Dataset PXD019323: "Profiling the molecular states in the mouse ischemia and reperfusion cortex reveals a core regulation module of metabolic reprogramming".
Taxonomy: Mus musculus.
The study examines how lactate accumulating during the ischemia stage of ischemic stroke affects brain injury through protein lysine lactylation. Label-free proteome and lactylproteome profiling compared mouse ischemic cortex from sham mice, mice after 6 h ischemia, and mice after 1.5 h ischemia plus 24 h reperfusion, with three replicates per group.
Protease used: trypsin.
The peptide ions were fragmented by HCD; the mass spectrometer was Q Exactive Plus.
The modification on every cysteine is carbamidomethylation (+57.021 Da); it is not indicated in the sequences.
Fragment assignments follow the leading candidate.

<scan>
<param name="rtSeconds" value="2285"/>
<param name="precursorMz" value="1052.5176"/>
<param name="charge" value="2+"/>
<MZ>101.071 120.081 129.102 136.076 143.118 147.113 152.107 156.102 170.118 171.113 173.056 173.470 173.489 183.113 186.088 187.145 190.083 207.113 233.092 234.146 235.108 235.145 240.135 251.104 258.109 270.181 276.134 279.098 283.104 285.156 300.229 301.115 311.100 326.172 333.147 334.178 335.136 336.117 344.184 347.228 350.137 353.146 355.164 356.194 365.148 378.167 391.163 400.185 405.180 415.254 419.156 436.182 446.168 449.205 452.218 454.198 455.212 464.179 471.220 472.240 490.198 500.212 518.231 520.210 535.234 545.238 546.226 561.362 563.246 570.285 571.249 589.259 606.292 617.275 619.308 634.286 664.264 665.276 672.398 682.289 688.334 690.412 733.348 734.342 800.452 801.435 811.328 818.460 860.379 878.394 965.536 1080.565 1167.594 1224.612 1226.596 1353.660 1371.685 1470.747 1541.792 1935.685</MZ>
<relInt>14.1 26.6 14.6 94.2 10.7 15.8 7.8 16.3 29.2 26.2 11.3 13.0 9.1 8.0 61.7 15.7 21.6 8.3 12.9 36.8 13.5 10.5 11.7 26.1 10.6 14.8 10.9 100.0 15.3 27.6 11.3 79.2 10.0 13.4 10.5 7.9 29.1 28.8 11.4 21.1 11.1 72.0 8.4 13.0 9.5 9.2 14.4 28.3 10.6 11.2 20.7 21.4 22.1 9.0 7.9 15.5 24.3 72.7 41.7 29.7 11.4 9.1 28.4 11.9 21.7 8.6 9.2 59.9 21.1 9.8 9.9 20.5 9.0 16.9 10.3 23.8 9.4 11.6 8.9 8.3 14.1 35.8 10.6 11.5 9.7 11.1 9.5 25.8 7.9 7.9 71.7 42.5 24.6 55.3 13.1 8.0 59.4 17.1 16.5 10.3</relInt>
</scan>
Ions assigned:
147.113: y1
234.146: y2
347.228: y3
561.362: y4
690.412: y5
818.460: y6
965.536: y7
1080.565: y8
1167.594: y9
1224.612: y10
1371.685: y11
1470.747: y12
1541.792: y13
279.098: b2
336.117: b3
464.179: b4
563.246: b5
634.286: b6
733.348: b7
129.102: y1-H2O
672.398: y5-H2O
800.452: y6-H2O
801.435: y6-NH3
1353.660: y11-H2O
446.168: b4-H2O
545.238: b5-H2O
546.226: b5-NH3
251.104: a2
436.182: a4
606.292: a6
143.118: internal-VA-CO
171.113: internal-VA
173.056: internal-DG
186.088: internal-GQ
258.109: internal-QE
270.181: internal-VAV
276.134: internal-FQ
285.156: internal-GQV
301.115: internal-DGQ
326.172: internal-EK(+86.04)-H2O
344.184: internal-EK(+86.04)
350.137: internal-SDF
356.194: internal-GQVA
391.163: internal-DFQ
400.185: internal-DGQV
405.180: internal-FQE
415.254: internal-K(+86.04)LS
472.240: internal-QEK(+86.04)
619.308: internal-FQEK(+86.04)
101.071: imm Q
120.081: imm F
136.076: imm Y
ID: YDGQVAVFGSDFQEK(+86.04)LSK
How sure: probable, 90%
PTMs: hydroxyisobutyrylation on K15
Precursor error: +2.2 ppm
Intensity explained: 66%
Protein: Ubiquitin-like modifier-activating enzyme 1 (Uba1, Q02053)
Position in protein: 451-468
Organism: Mus musculus
Measured neutral mass: 2103.021 Da
Stretches of unproven order: Y1-D2